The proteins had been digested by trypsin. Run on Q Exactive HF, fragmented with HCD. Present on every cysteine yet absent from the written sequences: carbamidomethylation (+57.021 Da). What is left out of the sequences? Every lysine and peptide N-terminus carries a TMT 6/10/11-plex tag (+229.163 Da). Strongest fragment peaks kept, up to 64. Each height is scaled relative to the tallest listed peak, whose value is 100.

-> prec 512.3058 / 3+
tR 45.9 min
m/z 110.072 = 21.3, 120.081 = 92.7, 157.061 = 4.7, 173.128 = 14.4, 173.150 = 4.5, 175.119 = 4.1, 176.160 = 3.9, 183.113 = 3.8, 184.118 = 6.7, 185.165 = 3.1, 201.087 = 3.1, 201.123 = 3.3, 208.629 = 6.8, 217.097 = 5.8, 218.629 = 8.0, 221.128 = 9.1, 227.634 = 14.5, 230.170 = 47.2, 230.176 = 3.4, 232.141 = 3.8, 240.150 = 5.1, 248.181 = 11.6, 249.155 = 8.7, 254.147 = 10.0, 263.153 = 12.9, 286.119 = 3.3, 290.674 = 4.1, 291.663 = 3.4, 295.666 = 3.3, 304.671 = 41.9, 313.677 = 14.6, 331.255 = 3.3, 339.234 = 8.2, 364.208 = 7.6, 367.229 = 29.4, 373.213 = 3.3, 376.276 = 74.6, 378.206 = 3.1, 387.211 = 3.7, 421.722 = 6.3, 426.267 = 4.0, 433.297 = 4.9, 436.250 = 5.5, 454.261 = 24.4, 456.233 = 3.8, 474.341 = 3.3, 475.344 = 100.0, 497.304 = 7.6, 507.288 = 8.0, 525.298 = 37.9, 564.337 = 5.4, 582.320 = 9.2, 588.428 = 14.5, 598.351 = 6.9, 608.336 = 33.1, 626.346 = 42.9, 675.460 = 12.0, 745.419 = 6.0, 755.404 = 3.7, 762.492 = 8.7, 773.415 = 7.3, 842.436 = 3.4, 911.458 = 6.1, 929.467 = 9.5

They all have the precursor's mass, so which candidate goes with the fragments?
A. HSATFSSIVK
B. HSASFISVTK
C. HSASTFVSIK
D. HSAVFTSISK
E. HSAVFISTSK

HSATFSSIVK, option A. Matching the b and y ions to the spectrum gives 15 for A, 7 for B, 8 for C, 7 for D and 7 for E.

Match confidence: 99%
Interpreted peaks: 110.072: Imm-H, 120.081: Imm-F, 173.128: internal SI-CO, 183.113: internal SI-H2O, 184.118: b1++, 201.123: internal SI, 218.629: b2-H2O++, 227.634: b2++, 230.170: whole tag, 254.147: b3-H2O++, 263.153: b3++, 304.671: b4-H2O++, 313.677: b4++, 339.234: a1, 367.229: b1, 376.276: y1, 378.206: b5-H2O++, 387.211: b5++, 421.722: b6-H2O++, 426.267: a2, 436.250: b2-H2O, 454.261: b2, 475.344: y2, 497.304: a3, 507.288: b3-H2O, 525.298: b3, 588.428: y3, 598.351: a4, 608.336: b4-H2O, 626.346: b4, 675.460: y4, 745.419: a5, 755.404: b5-H2O, 762.492: y5, 773.415: b5, 842.436: b6-H2O, 929.467: b7-H2O